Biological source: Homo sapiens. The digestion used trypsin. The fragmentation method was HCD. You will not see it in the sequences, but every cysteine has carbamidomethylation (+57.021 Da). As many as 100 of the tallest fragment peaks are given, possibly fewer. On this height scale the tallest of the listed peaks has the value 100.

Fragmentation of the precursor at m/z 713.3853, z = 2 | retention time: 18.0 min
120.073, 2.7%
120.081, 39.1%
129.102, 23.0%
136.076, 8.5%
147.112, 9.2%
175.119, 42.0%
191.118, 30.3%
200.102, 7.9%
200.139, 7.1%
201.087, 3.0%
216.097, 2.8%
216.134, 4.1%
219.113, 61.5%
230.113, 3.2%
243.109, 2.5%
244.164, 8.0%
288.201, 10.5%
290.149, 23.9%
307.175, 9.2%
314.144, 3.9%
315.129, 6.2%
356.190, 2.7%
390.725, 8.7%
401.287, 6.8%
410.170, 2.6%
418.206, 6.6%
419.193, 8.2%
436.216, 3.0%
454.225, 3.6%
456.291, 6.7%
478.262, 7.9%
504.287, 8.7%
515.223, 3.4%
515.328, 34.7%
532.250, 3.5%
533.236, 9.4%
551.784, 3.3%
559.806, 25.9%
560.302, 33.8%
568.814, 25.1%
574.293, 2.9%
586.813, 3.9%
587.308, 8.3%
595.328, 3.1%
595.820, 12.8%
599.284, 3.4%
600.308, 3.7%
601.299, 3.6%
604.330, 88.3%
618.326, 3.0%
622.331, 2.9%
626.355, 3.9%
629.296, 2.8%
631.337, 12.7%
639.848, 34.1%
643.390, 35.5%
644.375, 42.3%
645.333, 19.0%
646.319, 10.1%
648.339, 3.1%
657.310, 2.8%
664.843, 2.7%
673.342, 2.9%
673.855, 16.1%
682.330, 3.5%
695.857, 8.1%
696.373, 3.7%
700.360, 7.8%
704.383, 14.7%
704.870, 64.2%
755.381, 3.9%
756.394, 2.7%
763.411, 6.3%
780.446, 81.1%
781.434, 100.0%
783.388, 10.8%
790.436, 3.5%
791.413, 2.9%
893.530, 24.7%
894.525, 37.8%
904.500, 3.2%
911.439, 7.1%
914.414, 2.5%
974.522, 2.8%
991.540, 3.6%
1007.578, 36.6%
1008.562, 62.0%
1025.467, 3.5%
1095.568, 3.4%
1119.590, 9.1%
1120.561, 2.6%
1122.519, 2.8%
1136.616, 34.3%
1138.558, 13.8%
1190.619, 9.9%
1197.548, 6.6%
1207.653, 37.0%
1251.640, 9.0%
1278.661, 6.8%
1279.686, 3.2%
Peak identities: 120.081 is imm F; 175.119 is y1; 191.118 is a2; 201.087 is int. AQ[Deamidated]; 219.113 is b2; 243.109 is int. QN; 288.201 is y2; 290.149 is b3; 315.129 is int. AQ[Deamidated]N; 356.190 is int. QNL; 390.725 is y6++; 401.287 is y3; 419.193 is b4; 504.287 is y8++; 515.223 is b5-H2O; 515.328 is y4; 533.236 is b5; 560.302 is y9-NH3++; 568.814 is y9++; 595.820 is y10-NH3++; 604.330 is y10++; 618.326 is a6; 626.355 is y5-NH3; 629.296 is b6-NH3; 631.337 is y11-NH3++; 639.848 is y11++; 643.390 is y5; 646.319 is b6; 704.383 is p-H2O++; 704.870 is p-NH3++; 763.411 is y6-NH3; 780.446 is y6; 893.530 is y7; 911.439 is b8; 1007.578 is y8; 1025.467 is b9; 1119.590 is y9-NH3; 1120.561 is b10-H2O; 1136.616 is y9; 1138.558 is b10; 1190.619 is y10-NH3; 1207.653 is y10; 1251.640 is b11
Likeliest peptide: FAAQ[Deamidated]NLHQNLIR
How sure: 55%
Close rivals: FAAQN[Deamidated]LHQNLIR - 45%
Positional isomers that this scan does not fully resolve.
Precursor neutral mass: 1424.756 Da